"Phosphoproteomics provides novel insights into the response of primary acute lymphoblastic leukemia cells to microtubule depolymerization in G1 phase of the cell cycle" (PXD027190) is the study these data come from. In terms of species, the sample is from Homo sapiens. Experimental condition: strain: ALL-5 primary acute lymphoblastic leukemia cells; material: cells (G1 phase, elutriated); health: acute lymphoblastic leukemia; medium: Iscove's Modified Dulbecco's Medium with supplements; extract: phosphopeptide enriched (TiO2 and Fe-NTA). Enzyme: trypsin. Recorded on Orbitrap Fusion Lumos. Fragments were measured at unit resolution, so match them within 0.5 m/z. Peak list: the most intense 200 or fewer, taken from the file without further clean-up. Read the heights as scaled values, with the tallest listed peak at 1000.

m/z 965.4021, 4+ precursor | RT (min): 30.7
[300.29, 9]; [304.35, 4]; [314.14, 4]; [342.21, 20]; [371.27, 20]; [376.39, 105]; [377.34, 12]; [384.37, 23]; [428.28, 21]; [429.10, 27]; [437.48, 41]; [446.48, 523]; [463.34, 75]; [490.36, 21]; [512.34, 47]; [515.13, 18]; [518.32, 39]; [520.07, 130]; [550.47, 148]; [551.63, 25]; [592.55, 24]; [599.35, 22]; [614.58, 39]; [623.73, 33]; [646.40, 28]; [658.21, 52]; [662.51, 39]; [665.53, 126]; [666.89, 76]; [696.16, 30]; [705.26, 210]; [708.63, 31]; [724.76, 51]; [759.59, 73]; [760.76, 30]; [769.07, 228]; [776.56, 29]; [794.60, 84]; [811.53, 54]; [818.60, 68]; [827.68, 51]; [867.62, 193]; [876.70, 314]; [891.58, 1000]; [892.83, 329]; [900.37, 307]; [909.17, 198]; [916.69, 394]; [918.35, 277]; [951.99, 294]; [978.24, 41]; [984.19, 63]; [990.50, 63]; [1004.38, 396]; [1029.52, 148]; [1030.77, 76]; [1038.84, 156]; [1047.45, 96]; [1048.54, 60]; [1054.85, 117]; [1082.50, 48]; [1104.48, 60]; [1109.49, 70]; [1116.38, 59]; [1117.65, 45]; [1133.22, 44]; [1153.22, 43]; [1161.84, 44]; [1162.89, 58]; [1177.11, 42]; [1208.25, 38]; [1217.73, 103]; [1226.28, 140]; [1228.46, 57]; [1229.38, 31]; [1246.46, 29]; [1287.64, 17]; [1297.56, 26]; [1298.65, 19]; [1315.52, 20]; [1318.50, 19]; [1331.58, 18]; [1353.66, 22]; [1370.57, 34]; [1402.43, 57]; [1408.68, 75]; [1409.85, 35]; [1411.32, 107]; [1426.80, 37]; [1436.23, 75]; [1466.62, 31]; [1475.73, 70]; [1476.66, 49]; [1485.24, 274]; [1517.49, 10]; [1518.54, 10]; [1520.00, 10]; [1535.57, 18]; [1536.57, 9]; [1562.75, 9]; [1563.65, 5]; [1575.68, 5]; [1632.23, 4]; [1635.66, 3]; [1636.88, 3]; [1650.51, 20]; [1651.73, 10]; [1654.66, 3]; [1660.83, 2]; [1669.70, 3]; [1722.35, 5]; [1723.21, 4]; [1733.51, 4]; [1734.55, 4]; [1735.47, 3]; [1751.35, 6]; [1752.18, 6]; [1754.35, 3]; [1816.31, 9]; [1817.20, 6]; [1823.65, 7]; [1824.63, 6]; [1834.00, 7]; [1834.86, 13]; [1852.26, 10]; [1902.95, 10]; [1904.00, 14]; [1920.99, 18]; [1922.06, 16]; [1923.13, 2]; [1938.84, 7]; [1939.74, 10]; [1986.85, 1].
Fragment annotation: [(376.39, "y1 +K[+229.1629]"), (463.34, "y2 +S"), (550.47, "y3 +S"), (665.53, "y4 +D"), (794.60, "y5 +E"), (891.58, "y6 +P"), (446.48, "y6++"), (520.07, "y7++ +F"), (1408.68, "y11"), (705.26, "y11++"), (769.07, "y12++ +Q"), (1004.38, "y17++"), (1054.85, "y18++ +T"), (1162.89, "y20++ +DT"), (1246.46, "b8"), (1650.51, "b12"), (876.70, "b13++ +T"), (1939.74, "b15 +TS"), (1226.28, "b20++"), (1411.32, "b24++"), (776.56, "y5-H2O"), (428.28, "b2-H3PO4"), (662.51, "b4-H3PO4"), (1047.45, "b7-H3PO4"), (1228.46, "b8-H2O"), (1938.84, "b16-H3PO4"), (1177.11, "b20-H3PO4++"), (1475.73, "b25-H2O++"), (377.34, "y1 M+1"), (551.63, "y3 M+1"), (1048.54, "b7-H3PO4 M+1"), (1229.38, "b8-H2O M+1"), (1409.85, "y11 M+1")]
Best match: [+229.1629]-T[+79.9663]DSFS[+79.9663]SMTSDSDTTSPTGQQPSDAFPEDSSK[+229.1629] 35%; alternatively [+229.1629]-T[+79.9663]DSFSS[+79.9663]MTSDSDTTSPTGQQPSDAFPEDSSK[+229.1629] 25%; alternatively [+229.1629]-TDS[+79.9663]FS[+79.9663]SMTSDSDTTSPTGQQPSDAFPEDSSK[+229.1629] 15%; alternatively [+229.1629]-TDS[+79.9663]FSS[+79.9663]MTSDSDTTSPTGQQPSDAFPEDSSK[+229.1629] 10%
Protein match: Rho GTPase-activating protein 25 (ARHGAP25, P42331)
Protein positions: 393-423
Protein's organism: Homo sapiens
Observed mass: 3857.579 Da